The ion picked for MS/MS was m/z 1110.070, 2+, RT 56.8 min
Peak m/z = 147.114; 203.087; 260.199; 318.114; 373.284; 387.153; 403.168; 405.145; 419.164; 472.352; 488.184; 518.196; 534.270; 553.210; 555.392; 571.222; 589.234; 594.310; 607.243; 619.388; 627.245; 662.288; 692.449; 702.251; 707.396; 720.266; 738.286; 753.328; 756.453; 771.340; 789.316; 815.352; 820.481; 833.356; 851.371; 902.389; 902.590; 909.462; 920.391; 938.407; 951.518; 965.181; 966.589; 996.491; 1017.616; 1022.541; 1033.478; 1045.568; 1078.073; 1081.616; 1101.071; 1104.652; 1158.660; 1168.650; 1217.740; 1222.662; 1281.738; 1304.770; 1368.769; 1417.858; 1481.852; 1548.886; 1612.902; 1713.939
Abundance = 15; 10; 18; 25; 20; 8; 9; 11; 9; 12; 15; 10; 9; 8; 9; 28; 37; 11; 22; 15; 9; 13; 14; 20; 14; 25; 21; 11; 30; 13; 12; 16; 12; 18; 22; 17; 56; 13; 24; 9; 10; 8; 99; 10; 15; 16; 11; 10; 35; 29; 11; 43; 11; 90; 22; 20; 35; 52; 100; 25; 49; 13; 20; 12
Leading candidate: MADSTTMLSISDPIHM[+15.9949]VLIK (0.99)
Mods: oxidation on M16
Explained intensity: 77%
Bond coverage: 17 of 19
Protein match: Centrosomal protein of 76 kDa (CEP76, Q8TAP6)
Location: 179-198
Neutral mass: 2218.125 Da
Order taken from the database: M1-A2, P13-I14
Explained peaks: 147.11 is y1 | 260.20 is y2 | 373.28 is y3 | 472.35 is y4 | 619.39 is y5 | 756.45 is y6 | 966.59 is y8 | 1081.62 is y9 | 1168.65 is y10 | 1281.74 is y11 | 1368.77 is y12 | 1481.85 is y13 | 1612.90 is y14 | 1713.94 is y15 | 951.52 is y17(2+) | 203.09 is b2 | 318.11 is b3 | 405.15 is b4 | 607.24 is b6 | 738.29 is b7 | 851.37 is b8 | 938.41 is b9 | 555.39 is y5-CH4SO | 692.45 is y6-CH4SO | 902.59 is y8-CH4SO | 1017.62 is y9-CH4SO | 1104.65 is y10-CH4SO | 1217.74 is y11-CH4SO | 1304.77 is y12-CH4SO | 1417.86 is y13-CH4SO | 1548.89 is y14-CH4SO | 488.18 is b5-H2O | 589.23 is b6-H2O | 833.36 is b8-H2O | 920.39 is b9-H2O | 1033.48 is b10-H2O | 1078.07 is precursor-CH4SO(2+) | 1101.07 is precursor-H2O(2+) | 594.31 is internal PIHM[+15.9949]V | 707.40 is internal PIHM[+15.9949]VL

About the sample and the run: Sample species: Homo sapiens. The digestion used trypsin. MS/MS fragmentation: HCD.